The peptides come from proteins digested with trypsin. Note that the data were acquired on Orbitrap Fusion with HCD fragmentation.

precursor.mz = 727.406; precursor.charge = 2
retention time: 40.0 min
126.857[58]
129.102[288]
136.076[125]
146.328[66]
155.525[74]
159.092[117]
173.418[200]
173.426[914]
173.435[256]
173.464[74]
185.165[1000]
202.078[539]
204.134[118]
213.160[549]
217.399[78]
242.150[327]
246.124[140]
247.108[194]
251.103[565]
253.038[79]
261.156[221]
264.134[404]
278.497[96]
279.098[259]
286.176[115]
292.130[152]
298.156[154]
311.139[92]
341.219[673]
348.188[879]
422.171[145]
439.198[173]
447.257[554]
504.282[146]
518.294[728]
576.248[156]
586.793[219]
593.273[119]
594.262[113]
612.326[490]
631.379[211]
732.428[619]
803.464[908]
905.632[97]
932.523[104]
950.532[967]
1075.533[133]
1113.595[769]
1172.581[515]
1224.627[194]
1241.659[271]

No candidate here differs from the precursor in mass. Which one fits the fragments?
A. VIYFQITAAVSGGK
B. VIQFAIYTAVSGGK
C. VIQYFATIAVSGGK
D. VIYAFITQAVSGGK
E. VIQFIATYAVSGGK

Answer: C, VIQYFATIAVSGGK. b and y ions matched: 8 for A, 9 for B, 14 for C, 8 for D and 9 for E.

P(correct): 0.99
Peaks accounted for:
- 204.13: y2
- 261.16: y3
- 348.19: y4
- 447.26: y5
- 518.29: y6
- 631.38: y7
- 732.43: y8
- 803.46: y9
- 950.53: y10
- 1113.60: y11
- 1241.66: y12
- 213.16: b2
- 341.22: b3
- 504.28: b4
- 129.10: y1-H2O
- 932.52: y10-H2O
- 1224.63: y12-NH3
- 612.33: y12-H2O²⁺
- 185.17: a2
- 242.15: int. IQ
- 264.13: int. QY-CO
- 286.18: int. ATI
- 292.13: int. QY
- 311.14: int. YF
- 439.20: int. QYF
- 136.08: imm Y